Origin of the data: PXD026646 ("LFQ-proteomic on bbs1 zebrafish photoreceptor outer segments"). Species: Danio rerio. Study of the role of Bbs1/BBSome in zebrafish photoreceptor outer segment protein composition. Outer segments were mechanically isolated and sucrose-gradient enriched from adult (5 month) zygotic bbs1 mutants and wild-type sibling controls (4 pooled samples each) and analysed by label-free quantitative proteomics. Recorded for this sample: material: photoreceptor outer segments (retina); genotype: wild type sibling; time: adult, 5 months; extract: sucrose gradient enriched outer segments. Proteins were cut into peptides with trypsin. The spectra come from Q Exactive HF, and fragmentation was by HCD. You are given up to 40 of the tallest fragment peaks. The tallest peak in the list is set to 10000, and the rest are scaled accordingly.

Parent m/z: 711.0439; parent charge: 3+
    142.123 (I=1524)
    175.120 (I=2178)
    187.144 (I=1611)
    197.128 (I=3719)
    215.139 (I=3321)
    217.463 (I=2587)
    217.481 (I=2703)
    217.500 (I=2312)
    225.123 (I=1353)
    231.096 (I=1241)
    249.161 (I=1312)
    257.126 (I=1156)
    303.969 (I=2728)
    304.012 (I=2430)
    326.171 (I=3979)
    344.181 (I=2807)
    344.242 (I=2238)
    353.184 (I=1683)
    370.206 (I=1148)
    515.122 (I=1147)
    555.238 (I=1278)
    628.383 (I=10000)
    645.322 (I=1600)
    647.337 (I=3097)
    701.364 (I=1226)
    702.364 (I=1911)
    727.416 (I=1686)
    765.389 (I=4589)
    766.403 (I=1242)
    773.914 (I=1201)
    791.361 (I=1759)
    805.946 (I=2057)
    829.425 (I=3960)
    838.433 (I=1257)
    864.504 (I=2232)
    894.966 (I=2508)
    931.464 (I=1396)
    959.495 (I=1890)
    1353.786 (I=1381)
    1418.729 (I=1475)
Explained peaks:
  175.120 y1
  628.383 y6
  864.504 y8
  1418.729 y13
  773.914 y14++
  215.139 b2
  344.181 b3
  701.364 y13-NH3++
  765.389 y14-NH3++
  829.425 y15-NH3++
  197.128 b2-H2O
  326.171 b3-H2O
  187.144 a2
  231.096 int. TE
  257.126 int. QQ
  370.206 int. LQQ
  555.238 int. PAEEQ
Proposed sequence: LTELQQPAEEQHVPATALR (prob. 0.90)
Calculated mass: 2130.1069 Da
Error: +1.4 ppm
Bonds covered: 7 of 18
Source protein: FILIA-N KH-like domain-containing protein (si:ch73-366l1.5, A0A286YA42)
Position in protein: 44-62
Observed mass: 2130.110 Da